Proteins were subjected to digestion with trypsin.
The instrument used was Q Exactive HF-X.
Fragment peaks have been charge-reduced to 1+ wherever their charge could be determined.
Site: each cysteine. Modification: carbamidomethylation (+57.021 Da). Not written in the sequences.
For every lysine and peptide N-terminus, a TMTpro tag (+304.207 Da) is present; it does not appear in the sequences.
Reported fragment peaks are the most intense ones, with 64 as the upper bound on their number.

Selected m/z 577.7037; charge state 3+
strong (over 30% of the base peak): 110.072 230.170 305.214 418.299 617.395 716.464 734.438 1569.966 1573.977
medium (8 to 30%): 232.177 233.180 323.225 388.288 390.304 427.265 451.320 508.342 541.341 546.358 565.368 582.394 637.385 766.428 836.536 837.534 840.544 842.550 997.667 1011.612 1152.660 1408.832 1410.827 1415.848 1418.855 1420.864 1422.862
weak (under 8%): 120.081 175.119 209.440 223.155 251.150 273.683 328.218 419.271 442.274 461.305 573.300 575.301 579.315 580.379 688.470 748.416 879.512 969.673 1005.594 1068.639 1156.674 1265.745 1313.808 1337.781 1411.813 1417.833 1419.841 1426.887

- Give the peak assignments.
  451.320 → y1
508.342 → y2
637.385 → y3
734.438 → y4
1313.808 → y6
418.299 → b1
565.368 → b2
997.667 → b3
390.304 → a1
969.673 → a3
120.081 → imm. F
305.214 → intact tag

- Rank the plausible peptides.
    LFKPEGK - very strong, 99%

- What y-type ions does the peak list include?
  y1, y2, y3, y4 and y6.

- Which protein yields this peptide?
  Myozenin-2 (MYOZ2, Q9NPC6), residues 170 to 176.